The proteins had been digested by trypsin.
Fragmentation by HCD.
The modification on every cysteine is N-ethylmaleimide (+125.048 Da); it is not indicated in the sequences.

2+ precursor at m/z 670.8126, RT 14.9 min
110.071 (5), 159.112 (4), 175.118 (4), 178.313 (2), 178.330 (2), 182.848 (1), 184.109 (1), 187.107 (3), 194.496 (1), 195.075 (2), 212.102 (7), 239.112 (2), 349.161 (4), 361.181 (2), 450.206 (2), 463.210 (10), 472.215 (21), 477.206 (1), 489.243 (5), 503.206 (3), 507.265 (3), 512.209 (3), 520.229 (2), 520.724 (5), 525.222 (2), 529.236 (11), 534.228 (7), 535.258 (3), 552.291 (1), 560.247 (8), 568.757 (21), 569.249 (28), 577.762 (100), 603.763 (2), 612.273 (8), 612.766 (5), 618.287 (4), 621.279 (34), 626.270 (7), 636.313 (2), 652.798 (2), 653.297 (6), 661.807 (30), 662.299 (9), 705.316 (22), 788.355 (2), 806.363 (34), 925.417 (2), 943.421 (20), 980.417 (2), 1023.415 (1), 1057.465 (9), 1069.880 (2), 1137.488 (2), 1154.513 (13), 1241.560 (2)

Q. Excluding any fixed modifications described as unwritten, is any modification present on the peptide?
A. No modifications to list.

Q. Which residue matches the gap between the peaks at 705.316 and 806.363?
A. The step is 101.047; threonine (T) has residue mass 101.048 and matches it.

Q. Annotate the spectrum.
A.
- 175.118: y1 +R
- 361.181: y3 +GE
- 489.243: y4 +Q
- 618.287: y5 +E
- 705.316: y6 +S
- 806.363: y7 +T
- 943.421: y8 +H
- 472.215: y8 2+
- 1057.465: y9 +N
- 529.236: y9 2+
- 1154.513: y10 +P
- 577.762: y10 2+
- 1241.560: y11 +S
- 621.279: y11 2+
- 187.107: b2 +VS
- 535.258: b5 +PNH
- 636.313: b6 +T
- 788.355: y7-H2O
- 925.417: y8-H2O
- 463.210: y8-H2O 2+
- 520.229: y9-H2O 2+
- 520.724: y9-NH3 2+
- 1137.488: y10-NH3
- 568.757: y10-H2O 2+
- 569.249: y10-NH3 2+
- 612.273: y11-H2O 2+
- 612.766: y11-NH3 2+
- 159.112: a2
- 507.265: a5
- 661.807: precursor-H2O 2+
- 662.299: precursor-NH3 2+
- 184.109: int. PN-CO
- 212.102: int. PN
- 239.112: int. HT
- 349.161: int. PNH
- 450.206: int. PNHT
- 110.071: imm H

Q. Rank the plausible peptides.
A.
#1 VSPNHTSEQGER	99%

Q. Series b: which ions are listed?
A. b2, b5 and b6.

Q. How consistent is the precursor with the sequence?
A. Computed m/z 670.8131, giving -0.8 ppm error.

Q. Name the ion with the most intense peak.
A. mz=577.762; ion=y10 2+; description=the last 10 residues (PNHTSEQGER), charge 2+

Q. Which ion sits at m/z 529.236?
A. Identity of m/z 529.236: y9 2+ - the last 9 residues (NHTSEQGER), charge 2+.